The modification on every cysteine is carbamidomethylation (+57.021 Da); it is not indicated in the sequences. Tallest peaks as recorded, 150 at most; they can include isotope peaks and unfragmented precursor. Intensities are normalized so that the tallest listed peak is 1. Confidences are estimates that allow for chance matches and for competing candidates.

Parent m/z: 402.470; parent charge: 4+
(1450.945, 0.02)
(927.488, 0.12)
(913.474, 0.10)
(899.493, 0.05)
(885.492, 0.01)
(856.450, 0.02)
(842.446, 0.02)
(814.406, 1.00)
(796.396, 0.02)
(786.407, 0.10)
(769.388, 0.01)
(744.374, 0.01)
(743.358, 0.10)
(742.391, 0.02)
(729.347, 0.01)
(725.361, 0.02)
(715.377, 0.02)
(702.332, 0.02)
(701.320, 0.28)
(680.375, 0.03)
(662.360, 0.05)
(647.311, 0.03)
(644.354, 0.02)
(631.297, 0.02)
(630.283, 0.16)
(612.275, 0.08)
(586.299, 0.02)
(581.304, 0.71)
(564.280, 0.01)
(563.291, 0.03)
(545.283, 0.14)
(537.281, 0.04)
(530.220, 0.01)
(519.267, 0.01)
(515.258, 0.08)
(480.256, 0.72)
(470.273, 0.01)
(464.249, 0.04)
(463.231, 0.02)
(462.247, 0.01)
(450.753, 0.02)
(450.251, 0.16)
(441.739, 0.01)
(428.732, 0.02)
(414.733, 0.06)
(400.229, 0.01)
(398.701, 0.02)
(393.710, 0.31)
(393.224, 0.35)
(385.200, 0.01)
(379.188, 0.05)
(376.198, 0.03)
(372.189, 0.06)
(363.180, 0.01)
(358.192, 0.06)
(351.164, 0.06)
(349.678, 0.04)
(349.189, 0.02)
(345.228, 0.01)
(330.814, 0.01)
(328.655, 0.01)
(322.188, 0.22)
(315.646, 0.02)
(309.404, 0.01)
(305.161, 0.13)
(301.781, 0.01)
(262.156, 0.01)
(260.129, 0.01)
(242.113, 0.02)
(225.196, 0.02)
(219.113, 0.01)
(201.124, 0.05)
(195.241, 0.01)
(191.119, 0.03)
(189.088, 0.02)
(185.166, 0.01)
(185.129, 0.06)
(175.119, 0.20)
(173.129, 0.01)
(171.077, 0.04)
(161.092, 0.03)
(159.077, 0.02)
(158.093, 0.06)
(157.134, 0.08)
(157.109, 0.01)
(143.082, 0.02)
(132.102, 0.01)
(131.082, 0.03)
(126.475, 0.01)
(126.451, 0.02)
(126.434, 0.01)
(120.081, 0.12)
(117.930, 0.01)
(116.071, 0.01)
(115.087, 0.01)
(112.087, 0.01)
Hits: {"RKDDDIAIVTSAFR": "very strong"}
Chemical formula: C69H115N21O23 | Theoretical neutral mass: 1605.8475 Da | Cleavages seen: 11 of 13 | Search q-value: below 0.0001 | Species: Sordaria macrospora | Neutral mass: 1605.851 Da | Order not shown by the fragments: R1-D3
Assigned peaks:
immonium R-NH3 112.087
immonium F 120.081
int SA-CO 131.082
y1-H2O 157.109
int IA-CO 157.134
y1-NH3 158.093
int SA 159.077
int TS-CO 161.092
int TS-H2O 171.077
int VT-CO 173.129
y1 175.119
int IA 185.129
int TS 189.088
int AF-CO 191.119
int VT 201.124
int AF 219.113
y2-NH3 305.161
b5^2 315.646
y2 322.188
b6-H2O^2 363.180
b6^2 372.189
y3-NH3 376.198
y3 393.224
b7-H2O^2 398.701
b3 400.229
y4-H2O 462.247
y4-NH3 463.231
b8^2 464.249
y4 480.256
b4 515.258
y5-H2O 563.291
y5-NH3 564.280
y5 581.304
b5-H2O 612.275
b5 630.283
y6-H2O 662.360
y6 680.375
b6-H2O 725.361
a7 786.407
b7-H2O 796.396
b7 814.406
a8 899.493
b8 927.488

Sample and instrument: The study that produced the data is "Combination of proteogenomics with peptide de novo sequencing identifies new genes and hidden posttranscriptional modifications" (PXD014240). The sample was sourced from Sordaria macrospora. Experimental condition: strain: R19027 (wild type); genotype: wild type; genome: PRJNA391581; material: mycelium; time: 7 days; medium: BMM liquid medium; method: trypsin digestion, pH 8. Digested with trypsin.